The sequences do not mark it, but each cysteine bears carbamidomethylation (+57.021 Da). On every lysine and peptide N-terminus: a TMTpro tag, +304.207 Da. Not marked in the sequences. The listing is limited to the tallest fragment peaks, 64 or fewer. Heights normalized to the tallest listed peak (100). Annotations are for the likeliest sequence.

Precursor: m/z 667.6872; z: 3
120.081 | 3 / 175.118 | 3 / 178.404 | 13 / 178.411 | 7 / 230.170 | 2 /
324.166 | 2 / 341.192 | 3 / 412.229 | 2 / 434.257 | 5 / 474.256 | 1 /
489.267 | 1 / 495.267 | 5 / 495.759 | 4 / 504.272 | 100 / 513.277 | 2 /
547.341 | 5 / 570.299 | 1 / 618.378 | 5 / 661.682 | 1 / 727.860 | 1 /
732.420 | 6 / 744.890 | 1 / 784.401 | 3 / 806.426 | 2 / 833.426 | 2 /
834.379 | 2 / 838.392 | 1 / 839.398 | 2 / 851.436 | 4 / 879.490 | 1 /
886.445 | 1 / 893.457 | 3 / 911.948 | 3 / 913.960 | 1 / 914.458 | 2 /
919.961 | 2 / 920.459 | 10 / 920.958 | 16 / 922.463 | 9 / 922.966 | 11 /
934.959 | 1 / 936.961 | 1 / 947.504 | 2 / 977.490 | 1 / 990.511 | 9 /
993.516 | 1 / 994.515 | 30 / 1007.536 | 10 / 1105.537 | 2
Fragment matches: 175.118 (y(1) +R), 513.277 (y(5)), 570.299 (y(6) +G), 412.229 (y(8)^2+ +RP), 1007.536 (y(10) +PS), 504.272 (y(10)^2+), 727.860 (y(14)^2+), 784.401 (y(15)^2+ +L), 434.257 (b(1) +E), 547.341 (b(2) +L), 618.378 (b(3) +A), 732.420 (b(4) +N), 879.490 (b(5) +F), 994.515 (b(6) +D), 744.890 (b(11)^2+), 495.267 (y(5)-18), 806.426 (y(8)-17), 893.457 (y(9)-17), 990.511 (y(10)-17), 495.759 (y(10)-17^2+), 1105.537 (y(11)-17), 977.490 (b(6)-17), 833.426 (b(13)-17^2+), 661.682 (prec-18^3+), 341.192 (int. PSR), 120.081 (immonium F)
Proposed sequence: ELANFDPSRPGPPSGR
Probability correct: 0.99
Mods: only the fixed ones
Chemical formula: C81[13C]7H138N24[15N]2O27
Theoretical neutral mass: 2000.0400 Da
Error: -0.1 ppm
Source protein: Lipolysis-stimulated lipoprotein receptor (LSR, Q86X29)
Protein's organism: Homo sapiens
Order not fixed by the main ion series: P7-S8, R9-P10, P12-G15

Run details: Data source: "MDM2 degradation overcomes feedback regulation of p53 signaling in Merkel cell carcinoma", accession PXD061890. The sample comes from Homo sapiens. The proteins had been digested by trypsin. MS2 spectra: HCD, acquired on Orbitrap Fusion Lumos.